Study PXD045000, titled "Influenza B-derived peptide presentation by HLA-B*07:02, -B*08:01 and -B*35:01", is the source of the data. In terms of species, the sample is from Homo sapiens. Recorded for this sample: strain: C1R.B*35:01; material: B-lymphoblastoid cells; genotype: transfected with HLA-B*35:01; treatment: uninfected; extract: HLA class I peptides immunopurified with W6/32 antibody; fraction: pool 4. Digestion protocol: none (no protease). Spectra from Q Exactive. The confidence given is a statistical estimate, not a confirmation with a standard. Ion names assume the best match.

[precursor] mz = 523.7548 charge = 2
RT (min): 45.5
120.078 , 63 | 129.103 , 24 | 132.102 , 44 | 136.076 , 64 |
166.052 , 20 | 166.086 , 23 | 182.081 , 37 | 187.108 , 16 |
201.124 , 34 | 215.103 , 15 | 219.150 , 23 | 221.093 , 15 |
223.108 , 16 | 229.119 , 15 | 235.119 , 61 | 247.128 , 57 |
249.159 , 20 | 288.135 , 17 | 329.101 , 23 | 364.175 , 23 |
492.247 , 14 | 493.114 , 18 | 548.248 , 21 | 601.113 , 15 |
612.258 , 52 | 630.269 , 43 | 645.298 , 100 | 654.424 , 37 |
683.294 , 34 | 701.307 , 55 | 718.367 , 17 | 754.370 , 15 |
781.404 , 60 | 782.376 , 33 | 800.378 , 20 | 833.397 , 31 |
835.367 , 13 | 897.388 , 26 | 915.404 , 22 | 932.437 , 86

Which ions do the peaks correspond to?
y1 at 132.10, y2 at 247.13, b2 at 235.12, b5 at 630.27, b6 at 701.31, b7 at 800.38, b8 at 915.40, y2-H2O at 229.12, b3-H2O at 364.18, b5-H2O at 612.26, b6-H2O at 683.29, b8-H2O at 897.39, int(VD-CO) at 187.11, int(VD) at 215.10

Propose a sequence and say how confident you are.
HPFM[+15.9949]TAVDL [99%]